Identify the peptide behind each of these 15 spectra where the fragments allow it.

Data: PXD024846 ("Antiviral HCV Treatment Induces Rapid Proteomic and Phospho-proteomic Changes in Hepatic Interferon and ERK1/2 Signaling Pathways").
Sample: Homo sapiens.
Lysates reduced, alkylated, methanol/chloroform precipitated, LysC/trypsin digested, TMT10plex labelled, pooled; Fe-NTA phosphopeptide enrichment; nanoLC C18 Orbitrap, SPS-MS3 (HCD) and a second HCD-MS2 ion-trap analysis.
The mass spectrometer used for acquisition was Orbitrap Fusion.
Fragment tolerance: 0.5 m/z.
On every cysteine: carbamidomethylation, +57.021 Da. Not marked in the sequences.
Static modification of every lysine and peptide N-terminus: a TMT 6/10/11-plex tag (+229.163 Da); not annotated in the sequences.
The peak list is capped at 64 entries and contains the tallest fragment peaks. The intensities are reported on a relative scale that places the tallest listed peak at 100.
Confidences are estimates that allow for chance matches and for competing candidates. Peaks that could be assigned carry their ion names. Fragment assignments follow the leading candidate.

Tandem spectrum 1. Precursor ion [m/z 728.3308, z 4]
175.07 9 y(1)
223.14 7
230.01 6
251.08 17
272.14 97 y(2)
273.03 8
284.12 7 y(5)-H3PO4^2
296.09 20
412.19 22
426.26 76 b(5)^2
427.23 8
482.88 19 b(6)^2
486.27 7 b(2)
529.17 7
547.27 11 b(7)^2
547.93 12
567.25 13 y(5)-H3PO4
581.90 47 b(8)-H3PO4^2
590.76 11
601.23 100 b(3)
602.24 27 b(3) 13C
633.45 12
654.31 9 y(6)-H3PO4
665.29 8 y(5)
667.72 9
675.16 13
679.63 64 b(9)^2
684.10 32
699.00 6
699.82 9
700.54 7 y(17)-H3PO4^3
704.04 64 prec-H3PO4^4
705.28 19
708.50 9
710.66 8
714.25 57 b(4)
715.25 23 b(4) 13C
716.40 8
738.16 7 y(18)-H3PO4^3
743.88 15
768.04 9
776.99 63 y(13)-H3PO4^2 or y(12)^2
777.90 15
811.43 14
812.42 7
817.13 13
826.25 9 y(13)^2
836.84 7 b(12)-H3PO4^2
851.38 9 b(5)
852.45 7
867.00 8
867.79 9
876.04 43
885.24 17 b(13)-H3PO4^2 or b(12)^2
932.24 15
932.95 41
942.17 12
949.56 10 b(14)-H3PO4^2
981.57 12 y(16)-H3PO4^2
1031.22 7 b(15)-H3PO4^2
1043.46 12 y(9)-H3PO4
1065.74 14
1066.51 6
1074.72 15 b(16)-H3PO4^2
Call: QQDLHLES(+79.97)PQRQPEYSPES(+79.97)PR
How sure: probable, 95%
Next best: none close
Elemental formula: C115[13C]4H187N34[15N]O46P2
Monoisotopic mass: 2909.2949 Da
Precursor error: -0.3 ppm
Backbone bonds with an ion: 11 of 20
Organism: Homo sapiens

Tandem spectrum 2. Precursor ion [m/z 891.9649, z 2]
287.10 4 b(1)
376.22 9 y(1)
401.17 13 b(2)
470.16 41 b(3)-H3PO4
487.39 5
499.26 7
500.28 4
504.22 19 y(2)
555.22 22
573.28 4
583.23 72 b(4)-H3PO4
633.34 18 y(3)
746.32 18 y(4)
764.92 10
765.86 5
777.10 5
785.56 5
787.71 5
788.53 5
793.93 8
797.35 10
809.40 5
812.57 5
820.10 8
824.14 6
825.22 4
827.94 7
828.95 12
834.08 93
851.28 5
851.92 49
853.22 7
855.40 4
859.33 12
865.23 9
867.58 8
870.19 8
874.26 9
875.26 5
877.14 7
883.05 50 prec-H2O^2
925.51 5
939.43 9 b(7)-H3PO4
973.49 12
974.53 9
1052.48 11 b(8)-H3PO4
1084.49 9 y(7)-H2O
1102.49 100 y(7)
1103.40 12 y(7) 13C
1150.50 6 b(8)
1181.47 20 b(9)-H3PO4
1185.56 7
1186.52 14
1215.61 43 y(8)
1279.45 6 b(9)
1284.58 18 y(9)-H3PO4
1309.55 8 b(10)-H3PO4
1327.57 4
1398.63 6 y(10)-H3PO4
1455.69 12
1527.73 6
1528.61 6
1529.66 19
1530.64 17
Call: GNS(+79.97)LPCVLEQK
How sure: confident, 99%
Next best: none close
Elemental formula: C68[13C]8H130N17[15N]2O25PS
Monoisotopic mass: 1781.9153 Da
Precursor error: -0.0 ppm
Backbone bonds with an ion: 8 of 10
Organism: Homo sapiens

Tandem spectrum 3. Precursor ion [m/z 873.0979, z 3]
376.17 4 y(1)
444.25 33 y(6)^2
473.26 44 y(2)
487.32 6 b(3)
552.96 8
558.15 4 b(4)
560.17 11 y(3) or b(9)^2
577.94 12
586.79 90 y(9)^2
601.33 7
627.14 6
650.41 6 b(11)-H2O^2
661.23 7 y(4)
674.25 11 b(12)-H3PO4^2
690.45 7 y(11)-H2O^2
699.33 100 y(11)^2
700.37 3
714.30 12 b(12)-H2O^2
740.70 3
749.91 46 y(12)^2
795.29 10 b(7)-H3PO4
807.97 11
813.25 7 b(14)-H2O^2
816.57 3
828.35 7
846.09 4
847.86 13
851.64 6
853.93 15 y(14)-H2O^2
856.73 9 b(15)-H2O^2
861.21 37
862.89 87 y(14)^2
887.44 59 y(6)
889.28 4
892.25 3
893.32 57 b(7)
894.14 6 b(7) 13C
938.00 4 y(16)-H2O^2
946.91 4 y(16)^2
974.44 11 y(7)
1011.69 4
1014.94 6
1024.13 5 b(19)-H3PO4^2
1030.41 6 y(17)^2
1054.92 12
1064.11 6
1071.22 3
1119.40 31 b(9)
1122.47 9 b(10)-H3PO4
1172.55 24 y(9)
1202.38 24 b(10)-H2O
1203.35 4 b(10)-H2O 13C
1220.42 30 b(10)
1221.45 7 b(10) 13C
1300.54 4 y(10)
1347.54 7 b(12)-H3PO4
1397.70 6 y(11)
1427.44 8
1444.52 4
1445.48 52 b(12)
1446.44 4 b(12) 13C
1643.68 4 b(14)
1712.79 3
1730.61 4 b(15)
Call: EGAAS(+79.97)PAPETPQPTSPETSPK
How sure: confident, 99%
Next best: none close
Elemental formula: C104[13C]8H180N25[15N]2O42P
Monoisotopic mass: 2616.2726 Da
Precursor error: -0.3 ppm
Backbone bonds with an ion: 13 of 20
Organism: Homo sapiens

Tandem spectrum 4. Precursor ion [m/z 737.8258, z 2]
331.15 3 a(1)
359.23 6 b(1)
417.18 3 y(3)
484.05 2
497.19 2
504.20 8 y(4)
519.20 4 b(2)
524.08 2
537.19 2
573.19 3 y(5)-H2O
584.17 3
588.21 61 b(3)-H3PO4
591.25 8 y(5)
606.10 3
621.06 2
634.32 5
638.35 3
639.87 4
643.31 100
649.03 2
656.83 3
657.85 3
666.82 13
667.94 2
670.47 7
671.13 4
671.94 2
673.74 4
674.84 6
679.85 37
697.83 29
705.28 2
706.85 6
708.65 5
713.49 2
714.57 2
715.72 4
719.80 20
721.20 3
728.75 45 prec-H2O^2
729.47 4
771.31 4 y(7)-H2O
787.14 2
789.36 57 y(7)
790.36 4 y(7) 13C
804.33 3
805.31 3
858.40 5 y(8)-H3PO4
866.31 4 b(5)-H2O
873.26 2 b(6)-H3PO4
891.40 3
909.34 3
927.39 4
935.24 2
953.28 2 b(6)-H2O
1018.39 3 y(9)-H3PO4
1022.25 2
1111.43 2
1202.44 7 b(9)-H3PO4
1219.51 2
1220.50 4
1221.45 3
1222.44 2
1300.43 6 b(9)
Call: ECS(+79.97)PTSSLER
How sure: probable, 90%
Next best: none close
Elemental formula: C53[13C]4H97N15[15N]O25PS
Monoisotopic mass: 1473.6374 Da
Precursor error: -0.2 ppm
Backbone bonds with an ion: 7 of 9
Organism: Homo sapiens

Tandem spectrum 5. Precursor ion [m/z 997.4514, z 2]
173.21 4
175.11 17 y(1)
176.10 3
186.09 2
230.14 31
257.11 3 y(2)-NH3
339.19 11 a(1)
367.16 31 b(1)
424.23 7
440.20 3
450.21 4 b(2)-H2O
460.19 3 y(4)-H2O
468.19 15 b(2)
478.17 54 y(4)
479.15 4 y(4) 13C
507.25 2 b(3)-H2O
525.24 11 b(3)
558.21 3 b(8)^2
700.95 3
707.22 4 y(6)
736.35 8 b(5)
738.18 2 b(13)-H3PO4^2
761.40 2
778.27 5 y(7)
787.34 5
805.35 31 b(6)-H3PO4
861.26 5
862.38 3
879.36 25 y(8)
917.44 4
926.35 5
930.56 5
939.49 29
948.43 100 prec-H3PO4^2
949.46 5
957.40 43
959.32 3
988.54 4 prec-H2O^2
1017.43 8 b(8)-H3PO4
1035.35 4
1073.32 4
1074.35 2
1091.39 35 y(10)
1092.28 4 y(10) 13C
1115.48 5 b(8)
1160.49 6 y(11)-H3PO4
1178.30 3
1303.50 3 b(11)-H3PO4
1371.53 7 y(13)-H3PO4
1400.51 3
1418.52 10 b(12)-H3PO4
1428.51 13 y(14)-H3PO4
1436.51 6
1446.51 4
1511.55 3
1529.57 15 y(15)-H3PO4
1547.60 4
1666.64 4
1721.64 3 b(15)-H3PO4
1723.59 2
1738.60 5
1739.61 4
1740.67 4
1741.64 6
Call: HTGPNS(+79.97)PDTANDGFVR
How sure: confident, 99%
Next best: none close
Elemental formula: C78[13C]4H126N24[15N]O31P
Monoisotopic mass: 1992.8894 Da
Precursor error: -0.6 ppm
Backbone bonds with an ion: 10 of 15

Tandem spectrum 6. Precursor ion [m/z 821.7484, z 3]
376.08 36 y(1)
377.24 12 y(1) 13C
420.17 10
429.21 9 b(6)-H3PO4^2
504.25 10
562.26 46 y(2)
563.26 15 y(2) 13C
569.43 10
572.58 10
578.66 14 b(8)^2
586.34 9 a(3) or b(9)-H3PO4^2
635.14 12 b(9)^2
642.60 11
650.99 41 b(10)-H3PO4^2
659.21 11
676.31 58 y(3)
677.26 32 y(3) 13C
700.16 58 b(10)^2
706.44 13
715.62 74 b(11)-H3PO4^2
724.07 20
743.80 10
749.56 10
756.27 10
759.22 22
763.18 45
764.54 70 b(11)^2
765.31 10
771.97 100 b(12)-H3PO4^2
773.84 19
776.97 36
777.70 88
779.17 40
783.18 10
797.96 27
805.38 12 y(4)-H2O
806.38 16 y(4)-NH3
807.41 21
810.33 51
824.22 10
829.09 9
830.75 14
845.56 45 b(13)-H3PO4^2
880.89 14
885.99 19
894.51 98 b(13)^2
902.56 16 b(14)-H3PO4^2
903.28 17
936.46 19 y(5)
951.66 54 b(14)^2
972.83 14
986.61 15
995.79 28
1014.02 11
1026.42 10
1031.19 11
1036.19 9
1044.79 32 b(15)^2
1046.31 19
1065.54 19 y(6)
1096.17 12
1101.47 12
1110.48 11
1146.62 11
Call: REVSSS(+79.97)SNLEEIFNWK
How sure: unlikely, 35%
Next best: REVSS(+79.97)SSNLEEIFNWK, unlikely, 30%; REVSSSS(+79.97)NLEEIFNWK, unlikely, 15%; REVS(+79.97)SSSNLEEIFNWK, unlikely, 15%
Organism: Homo sapiens

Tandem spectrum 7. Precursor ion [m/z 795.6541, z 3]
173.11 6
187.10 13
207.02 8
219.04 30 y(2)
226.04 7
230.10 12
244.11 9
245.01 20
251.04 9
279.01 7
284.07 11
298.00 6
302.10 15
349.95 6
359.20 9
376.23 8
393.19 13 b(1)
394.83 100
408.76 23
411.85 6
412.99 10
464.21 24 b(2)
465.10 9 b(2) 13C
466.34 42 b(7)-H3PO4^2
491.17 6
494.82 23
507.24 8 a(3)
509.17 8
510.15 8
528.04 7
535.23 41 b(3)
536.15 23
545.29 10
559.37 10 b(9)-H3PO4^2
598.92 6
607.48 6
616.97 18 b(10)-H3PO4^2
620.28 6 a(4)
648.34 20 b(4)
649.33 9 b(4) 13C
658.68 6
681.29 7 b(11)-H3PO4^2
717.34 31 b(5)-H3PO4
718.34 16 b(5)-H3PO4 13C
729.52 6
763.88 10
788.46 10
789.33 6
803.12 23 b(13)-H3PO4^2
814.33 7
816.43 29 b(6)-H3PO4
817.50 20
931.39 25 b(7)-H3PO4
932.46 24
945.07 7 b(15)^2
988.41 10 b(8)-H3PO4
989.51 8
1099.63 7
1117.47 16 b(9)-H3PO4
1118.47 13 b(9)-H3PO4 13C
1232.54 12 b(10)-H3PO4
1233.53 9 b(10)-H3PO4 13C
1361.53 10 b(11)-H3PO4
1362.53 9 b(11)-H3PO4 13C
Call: YAALS(+79.97)VDGEDENEGEDYAE
How sure: confident, 99%
Next best: none close
Elemental formula: C94[13C]4H143N21[15N]O45P
Monoisotopic mass: 2383.9420 Da
Precursor error: -0.6 ppm
Backbone bonds with an ion: 6 of 18
Organism: Homo sapiens

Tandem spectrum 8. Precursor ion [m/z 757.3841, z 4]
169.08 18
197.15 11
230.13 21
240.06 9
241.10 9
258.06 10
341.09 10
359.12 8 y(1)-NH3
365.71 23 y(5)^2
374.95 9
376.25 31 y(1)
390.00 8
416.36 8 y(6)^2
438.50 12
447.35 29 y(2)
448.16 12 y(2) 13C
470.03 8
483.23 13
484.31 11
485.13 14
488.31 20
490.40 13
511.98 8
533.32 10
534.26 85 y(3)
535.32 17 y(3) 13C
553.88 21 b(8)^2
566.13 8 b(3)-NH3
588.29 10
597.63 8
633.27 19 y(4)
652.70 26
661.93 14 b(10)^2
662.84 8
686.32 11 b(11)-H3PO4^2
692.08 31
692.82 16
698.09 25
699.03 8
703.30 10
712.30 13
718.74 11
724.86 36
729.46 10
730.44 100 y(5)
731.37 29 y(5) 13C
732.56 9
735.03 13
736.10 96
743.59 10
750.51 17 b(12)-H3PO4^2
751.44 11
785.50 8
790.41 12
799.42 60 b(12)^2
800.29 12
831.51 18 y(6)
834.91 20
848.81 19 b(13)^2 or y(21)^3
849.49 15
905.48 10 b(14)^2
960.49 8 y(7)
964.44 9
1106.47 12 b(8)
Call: S(+79.97)SVSHSVLSEM(+15.99)QVIEQETPVSAK
How sure: possible, 55%
Next best: SS(+79.97)VSHSVLSEM(+15.99)QVIEQETPVSAK, unlikely, 35%
Organism: Homo sapiens

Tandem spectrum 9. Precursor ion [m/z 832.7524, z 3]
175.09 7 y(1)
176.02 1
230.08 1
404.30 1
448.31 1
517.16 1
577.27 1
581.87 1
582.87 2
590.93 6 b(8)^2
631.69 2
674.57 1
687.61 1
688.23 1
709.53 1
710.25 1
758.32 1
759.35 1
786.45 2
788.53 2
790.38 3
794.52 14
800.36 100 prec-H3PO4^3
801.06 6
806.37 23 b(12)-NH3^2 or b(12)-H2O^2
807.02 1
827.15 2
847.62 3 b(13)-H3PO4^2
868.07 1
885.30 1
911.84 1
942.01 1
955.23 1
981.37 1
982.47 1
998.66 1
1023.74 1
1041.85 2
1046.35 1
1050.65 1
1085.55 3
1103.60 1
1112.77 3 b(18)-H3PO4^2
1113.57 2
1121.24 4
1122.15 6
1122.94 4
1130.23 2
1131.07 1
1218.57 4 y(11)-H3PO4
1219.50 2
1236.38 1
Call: SSILQHERPAS(+79.97)LYQSSIDR
How sure: confident, 98%
Next best: none close
Elemental formula: C101[13C]4H172N30[15N]O37P
Monoisotopic mass: 2495.2373 Da
Precursor error: -0.8 ppm
Backbone bonds with an ion: 2 of 18
Organism: Homo sapiens

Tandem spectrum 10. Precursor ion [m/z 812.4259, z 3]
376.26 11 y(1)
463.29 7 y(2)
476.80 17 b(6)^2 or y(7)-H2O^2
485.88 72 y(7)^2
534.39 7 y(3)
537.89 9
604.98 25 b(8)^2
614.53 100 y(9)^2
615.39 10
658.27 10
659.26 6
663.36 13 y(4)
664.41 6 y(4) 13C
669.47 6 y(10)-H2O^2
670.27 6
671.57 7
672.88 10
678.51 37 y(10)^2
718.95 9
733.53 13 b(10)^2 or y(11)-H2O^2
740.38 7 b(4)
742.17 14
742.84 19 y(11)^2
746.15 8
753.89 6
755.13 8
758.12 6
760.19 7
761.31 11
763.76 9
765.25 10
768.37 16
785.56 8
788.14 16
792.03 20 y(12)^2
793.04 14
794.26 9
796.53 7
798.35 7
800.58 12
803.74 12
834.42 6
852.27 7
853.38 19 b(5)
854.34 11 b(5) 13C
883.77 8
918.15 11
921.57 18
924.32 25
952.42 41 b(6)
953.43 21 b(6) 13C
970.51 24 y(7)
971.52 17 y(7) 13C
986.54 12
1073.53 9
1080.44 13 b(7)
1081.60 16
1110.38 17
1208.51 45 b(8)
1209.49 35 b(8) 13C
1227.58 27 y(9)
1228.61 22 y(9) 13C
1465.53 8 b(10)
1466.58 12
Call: SLT(+79.97)ELVQQPCPPIEASK
How sure: possible, 55%
Next best: S(+79.97)LTELVQQPCPPIEASK, possible, 45%
Organism: Homo sapiens

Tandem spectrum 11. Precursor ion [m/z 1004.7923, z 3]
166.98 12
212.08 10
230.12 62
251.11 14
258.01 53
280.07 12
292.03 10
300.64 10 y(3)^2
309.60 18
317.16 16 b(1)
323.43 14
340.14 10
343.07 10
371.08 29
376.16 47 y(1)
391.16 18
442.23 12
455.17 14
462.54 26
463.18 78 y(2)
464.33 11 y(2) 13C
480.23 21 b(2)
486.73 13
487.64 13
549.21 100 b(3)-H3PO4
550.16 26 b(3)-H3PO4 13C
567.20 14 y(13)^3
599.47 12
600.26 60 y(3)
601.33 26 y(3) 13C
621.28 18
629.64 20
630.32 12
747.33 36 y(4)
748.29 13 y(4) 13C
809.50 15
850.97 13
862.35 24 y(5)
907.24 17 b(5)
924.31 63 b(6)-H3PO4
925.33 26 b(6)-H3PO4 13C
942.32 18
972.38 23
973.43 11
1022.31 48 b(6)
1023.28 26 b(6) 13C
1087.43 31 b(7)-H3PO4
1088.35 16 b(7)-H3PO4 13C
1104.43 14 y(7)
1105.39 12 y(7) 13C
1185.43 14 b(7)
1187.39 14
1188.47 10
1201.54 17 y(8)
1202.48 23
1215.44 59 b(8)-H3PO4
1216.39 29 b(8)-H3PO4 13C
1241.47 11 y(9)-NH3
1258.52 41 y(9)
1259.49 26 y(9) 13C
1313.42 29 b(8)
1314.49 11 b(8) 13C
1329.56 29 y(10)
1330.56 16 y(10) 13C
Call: SYS(+79.97)PYDYQPCLAGPNQDFHSK
How sure: confident, 99%
Next best: none close
Elemental formula: C126[13C]8H193N30[15N]2O43PS
Monoisotopic mass: 3011.3567 Da
Precursor error: -0.5 ppm
Backbone bonds with an ion: 15 of 20
Organism: Homo sapiens

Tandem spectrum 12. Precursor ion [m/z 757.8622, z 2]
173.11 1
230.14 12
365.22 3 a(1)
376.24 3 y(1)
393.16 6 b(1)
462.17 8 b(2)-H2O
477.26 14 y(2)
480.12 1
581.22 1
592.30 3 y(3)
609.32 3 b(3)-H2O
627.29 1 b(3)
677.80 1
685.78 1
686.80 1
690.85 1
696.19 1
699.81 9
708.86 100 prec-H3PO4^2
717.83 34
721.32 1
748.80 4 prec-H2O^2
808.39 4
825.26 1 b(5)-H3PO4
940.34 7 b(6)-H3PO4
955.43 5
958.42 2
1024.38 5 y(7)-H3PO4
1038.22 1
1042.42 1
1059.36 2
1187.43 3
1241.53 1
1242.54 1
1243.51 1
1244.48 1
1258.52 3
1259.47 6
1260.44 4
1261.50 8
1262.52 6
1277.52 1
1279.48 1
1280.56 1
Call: YSFS(+79.97)EDTK
How sure: likely, 70%
Next best: YS(+79.97)FSEDTK, unlikely, 30%
Organism: Homo sapiens

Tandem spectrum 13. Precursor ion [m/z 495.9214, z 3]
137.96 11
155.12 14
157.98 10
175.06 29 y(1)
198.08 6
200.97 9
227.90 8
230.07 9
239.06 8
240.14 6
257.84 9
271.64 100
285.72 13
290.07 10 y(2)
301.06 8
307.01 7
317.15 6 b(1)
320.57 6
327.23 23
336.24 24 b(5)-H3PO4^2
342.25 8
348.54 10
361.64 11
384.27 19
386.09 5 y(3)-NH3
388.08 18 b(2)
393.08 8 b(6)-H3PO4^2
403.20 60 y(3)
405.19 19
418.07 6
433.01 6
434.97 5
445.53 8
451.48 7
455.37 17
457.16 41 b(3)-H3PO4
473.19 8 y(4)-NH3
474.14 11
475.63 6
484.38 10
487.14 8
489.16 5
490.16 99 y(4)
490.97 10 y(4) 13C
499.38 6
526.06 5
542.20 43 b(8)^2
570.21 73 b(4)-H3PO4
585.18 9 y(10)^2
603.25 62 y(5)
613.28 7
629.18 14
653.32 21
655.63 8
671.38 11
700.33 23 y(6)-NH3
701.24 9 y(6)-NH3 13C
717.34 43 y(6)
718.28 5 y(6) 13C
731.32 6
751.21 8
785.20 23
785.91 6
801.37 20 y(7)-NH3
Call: SAS(+79.97)ITNLSLDR
How sure: probable, 90%
Next best: S(+79.97)ASITNLSLDR, unlikely, 5%
Elemental formula: C56[13C]4H106N16[15N]O24P
Monoisotopic mass: 1484.7439 Da
Precursor error: -1.0 ppm
Backbone bonds with an ion: 8 of 10
Organism: Homo sapiens

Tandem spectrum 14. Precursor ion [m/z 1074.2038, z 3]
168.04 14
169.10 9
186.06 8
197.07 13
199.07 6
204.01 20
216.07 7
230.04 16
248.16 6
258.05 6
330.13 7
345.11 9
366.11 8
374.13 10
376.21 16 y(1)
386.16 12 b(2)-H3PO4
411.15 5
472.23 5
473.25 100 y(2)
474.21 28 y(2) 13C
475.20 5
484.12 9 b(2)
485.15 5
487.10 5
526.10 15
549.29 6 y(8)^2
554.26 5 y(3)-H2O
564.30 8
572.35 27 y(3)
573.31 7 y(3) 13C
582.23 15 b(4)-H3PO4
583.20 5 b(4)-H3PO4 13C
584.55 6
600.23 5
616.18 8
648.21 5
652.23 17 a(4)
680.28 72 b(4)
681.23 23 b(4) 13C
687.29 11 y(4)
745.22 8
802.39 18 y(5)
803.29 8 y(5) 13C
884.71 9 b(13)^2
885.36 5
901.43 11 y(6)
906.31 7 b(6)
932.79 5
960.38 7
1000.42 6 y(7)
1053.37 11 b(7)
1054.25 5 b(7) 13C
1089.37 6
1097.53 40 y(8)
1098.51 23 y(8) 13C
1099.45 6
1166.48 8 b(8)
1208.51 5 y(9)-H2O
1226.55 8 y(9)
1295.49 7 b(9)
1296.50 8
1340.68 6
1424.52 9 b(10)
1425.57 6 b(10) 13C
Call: SS(+79.97)PVPEM(+15.99)LEESQELLEPVVDDVPK
How sure: probable, 85%
Next best: S(+79.97)SPVPEM(+15.99)LEESQELLEPVVDDVPK, unlikely, 10%
Elemental formula: C132[13C]8H229N28[15N]2O51PS
Monoisotopic mass: 3219.5915 Da
Precursor error: -0.6 ppm
Backbone bonds with an ion: 17 of 23
Organism: Homo sapiens

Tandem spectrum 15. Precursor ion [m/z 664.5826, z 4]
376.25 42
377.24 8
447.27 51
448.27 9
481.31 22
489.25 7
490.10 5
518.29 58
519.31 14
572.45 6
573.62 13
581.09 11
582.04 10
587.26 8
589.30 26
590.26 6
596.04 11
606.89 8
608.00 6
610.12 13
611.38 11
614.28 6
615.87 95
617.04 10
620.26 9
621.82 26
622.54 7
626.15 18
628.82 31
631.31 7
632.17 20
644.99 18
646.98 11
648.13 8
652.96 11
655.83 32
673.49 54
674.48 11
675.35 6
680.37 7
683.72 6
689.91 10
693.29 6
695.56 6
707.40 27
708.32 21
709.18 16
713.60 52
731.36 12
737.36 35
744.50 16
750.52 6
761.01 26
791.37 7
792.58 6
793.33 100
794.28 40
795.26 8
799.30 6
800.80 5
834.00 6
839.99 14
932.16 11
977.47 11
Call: not identified